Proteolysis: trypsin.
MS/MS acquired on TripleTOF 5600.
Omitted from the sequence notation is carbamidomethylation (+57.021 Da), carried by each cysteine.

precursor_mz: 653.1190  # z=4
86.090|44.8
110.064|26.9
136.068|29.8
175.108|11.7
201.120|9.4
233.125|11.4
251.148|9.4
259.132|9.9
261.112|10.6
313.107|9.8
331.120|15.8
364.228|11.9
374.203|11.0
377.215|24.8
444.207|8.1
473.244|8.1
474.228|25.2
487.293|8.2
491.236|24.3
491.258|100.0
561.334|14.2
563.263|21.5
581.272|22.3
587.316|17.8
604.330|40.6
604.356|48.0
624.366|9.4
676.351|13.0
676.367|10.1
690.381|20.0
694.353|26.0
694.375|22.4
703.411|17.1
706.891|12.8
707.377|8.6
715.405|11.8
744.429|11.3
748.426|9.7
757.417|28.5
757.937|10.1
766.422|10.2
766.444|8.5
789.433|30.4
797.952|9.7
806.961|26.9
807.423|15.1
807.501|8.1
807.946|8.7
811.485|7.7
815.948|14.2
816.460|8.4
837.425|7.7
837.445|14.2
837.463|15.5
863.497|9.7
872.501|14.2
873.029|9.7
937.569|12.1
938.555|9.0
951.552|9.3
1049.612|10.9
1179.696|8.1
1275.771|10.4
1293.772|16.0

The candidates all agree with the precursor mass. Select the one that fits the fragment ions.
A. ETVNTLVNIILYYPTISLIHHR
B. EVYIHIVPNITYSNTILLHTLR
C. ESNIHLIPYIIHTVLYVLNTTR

(C)

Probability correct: 99%
What each peak is:
ion	m/z
y3	377.215
y4	491.258
y5	604.330
y6	703.411
y10	1179.696
y12++	715.405
b3	331.120
b4	444.207
b5	581.272
b6	694.353
b7	807.423
b13++	766.422
b14++	815.948
b15++	872.501
y4-H2O	473.244
y4-NH3	474.228
y5-NH3	587.316
b5-H2O	563.263
b6-H2O	676.351
b7-H2O	789.433
b12-H2O++	706.891
b12-NH3++	707.377
b13-H2O++	757.417
b14-H2O++	806.961
b15-H2O++	863.497
internal-IH	251.148
internal-LIPY	487.293